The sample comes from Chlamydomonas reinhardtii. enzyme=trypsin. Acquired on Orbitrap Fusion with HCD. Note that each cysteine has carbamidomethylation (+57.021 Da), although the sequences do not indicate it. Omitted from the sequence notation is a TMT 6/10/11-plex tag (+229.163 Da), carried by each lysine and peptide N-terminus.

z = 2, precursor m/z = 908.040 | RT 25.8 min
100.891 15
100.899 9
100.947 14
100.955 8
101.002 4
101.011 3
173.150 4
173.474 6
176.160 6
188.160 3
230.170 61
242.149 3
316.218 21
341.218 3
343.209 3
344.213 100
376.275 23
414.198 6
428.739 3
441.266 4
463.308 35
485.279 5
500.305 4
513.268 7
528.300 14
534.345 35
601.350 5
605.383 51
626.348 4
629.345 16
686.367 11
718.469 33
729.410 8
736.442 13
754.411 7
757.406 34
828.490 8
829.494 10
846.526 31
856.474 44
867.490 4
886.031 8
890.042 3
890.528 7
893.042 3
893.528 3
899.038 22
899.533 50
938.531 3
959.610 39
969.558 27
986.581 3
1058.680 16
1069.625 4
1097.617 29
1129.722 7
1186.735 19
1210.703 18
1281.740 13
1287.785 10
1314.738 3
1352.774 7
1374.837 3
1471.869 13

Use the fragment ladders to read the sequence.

Charge 2+ and m/z 908.040 put the neutral mass of the precursor at 1814.065 Da.

y ladder (C-terminus first), start = water + proton (19.018):
y1 376.275: +357.257 = K(+229.16)
y2 463.308: +87.033 = S
y3 534.345: +71.037 = A
y4 605.383: +71.038 = A
y5 718.469: +113.086 = L/I
y6 846.526: +128.057 = Q
y7 959.610: +113.084 = L/I
y8 1058.680: +99.070 = V
y9 1129.722: +71.042 = A
y10 1186.735: +57.013 = G
y11 1287.785: +101.050 = T
y13 1471.869: +184.084 = possibly P + S
What is left from the last y ion to MH+: 343.20 = N with the terminal +229.16

b ladder (N-terminus first), start = proton (1.007):
b1 344.213: +343.206 = N with the terminal +229.16
b2 441.266: +97.053 = P
b3 528.300: +87.034 = S
b4 629.345: +101.045 = T
b5 686.367: +57.022 = G
b6 757.406: +71.039 = A
b7 856.474: +99.068 = V
b8 969.558: +113.084 = L/I
b9 1097.617: +128.059 = Q
b10 1210.703: +113.086 = L/I
b11 1281.740: +71.037 = A
b12 1352.774: +71.034 = A
From the final b ion to the whole peptide (MH+ minus water): 444.29 = possibly K(+229.16) + S

The matched peptide is NPSTGAVLQIAASK, calculated mass 1814.067 Da. Telling L from I takes more than these masses.

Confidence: 99%
What each peak is: y(1) 376.275, y(2) 463.308, y(3) 534.345, y(4) 605.383, y(5) 718.469, y(6) 846.526, y(7) 959.610, y(8) 1058.680, y(9) 1129.722, y(10) 1186.735, y(11) 1287.785, y(13) 1471.869, y(13)++ 736.442, b(1) 344.213, b(2) 441.266, b(3) 528.300, b(4) 629.345, b(5) 686.367, b(6) 757.406, b(7) 856.474, b(8) 969.558, b(9) 1097.617, b(10) 1210.703, b(11) 1281.740, b(12) 1352.774, y(6)-NH3 829.494, a(1) 316.218, a(3) 500.305, a(4) 601.350, a(6) 729.410, a(9) 1069.625, parent-H2O++ 899.038, parent-NH3++ 899.533, int LQ 242.149, int VLQ 341.218, int PSTGA 414.198, int PSTGAV 513.268, whole tag 230.170